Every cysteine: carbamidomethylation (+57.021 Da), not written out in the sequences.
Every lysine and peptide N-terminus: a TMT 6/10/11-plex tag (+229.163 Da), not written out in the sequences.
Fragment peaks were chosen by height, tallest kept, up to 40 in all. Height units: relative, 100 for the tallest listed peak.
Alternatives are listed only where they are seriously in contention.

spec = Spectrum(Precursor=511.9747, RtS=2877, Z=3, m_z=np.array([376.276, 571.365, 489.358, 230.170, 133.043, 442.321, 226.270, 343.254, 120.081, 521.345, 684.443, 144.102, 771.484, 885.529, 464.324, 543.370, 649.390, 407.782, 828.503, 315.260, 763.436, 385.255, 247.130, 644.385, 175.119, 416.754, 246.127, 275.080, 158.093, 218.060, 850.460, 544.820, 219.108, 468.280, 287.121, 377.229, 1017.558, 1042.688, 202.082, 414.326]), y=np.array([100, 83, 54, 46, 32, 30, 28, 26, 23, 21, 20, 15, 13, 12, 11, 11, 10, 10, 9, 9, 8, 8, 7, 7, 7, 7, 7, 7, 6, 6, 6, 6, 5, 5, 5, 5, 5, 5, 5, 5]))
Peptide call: LVELSGGCIK [near certain]
Formula: C62[13C]8H122N14[15N]2O19S
Calculated monoisotopic mass: 1532.9002 Da
Error: +1.4 ppm
Share of listed intensity explained: 72%
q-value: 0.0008
Source protein: ATP-binding cassette sub-family C member 5 (ABCC5, O15440)
Measured neutral mass: 1532.902 Da
Stretches of unproven order: none
Labelled peaks: y1 (376.276), b3 (571.365), y2 (489.358), cleaved tag (230.170), imm. C(cam) (133.043), b2 (442.321), b1 (343.254), b4 (684.443), b5 (771.484), b7 (885.529), a3 (543.370), y3 (649.390), b6 (828.503), a1 (315.260), y5 (763.436), GGC internal (275.080), GC internal (218.060), y6 (850.460), SGG internal (202.082), a2 (414.326)

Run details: Sample species: Homo sapiens. Recorded for this sample: strain: SaOS-2; material: osteosarcoma cells; tmt mix: MST4 overexpression and empty vector control, three replicates each. Digestion of the proteins employed trypsin. Tandem mass spectra were obtained on Orbitrap Fusion by means of HCD fragmentation.